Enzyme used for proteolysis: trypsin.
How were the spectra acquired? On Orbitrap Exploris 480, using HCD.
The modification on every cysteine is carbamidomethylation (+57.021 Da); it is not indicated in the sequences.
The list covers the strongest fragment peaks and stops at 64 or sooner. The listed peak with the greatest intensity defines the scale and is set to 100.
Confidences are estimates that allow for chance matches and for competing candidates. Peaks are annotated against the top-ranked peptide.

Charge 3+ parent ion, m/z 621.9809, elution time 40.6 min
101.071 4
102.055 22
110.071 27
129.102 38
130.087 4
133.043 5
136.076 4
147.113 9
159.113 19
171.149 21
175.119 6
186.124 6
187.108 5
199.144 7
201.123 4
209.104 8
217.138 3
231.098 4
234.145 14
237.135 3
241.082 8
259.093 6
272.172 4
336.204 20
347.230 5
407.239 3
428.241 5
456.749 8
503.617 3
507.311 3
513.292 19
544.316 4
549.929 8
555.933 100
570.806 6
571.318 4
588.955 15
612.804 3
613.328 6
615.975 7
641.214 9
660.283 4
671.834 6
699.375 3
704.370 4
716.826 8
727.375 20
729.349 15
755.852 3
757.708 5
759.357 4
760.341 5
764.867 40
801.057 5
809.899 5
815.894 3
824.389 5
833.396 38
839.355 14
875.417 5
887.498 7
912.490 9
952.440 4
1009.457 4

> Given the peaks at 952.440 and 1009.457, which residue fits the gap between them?
gap=57.017; residue=glycine (G); residue mass=57.021

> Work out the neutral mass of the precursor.
Using (m/z − 1.00728) × 3, the mass is 1862.921 Da.

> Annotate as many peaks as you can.
* 147.113 = y1
* 234.145 = y2
* 347.230 = y3
* 613.328 = y5
* 727.375 = y7
* 428.241 = y8 2+
* 912.490 = y9
* 456.749 = y9 2+
* 513.292 = y10 2+
* 570.806 = y11 2+
* 671.834 = y13 2+
* 729.349 = y14 2+
* 764.867 = y15 2+
* 833.396 = y16 2+
* 555.933 = y16 3+
* 588.955 = y17 3+
* 199.144 = b2
* 336.204 = b3
* 407.239 = b4
* 839.355 = b8
* 952.440 = b9
* 1009.457 = b10
* 759.357 = b15 2+
* 815.894 = b16 2+
* 129.102 = y1-H2O
* 130.087 = y1-NH3
* 824.389 = y16-H2O 2+
* 171.149 = a2
* 615.975 = p-H2O 3+
* 186.124 = int(GK)
* 201.123 = int(LS)
* 209.104 = int(HA)
* 237.135 = int(VH)
* 102.055 = E immonium
* 110.071 = H immonium

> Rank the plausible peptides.
VVHADSDDLGKGGHELSK (prob. 0.99)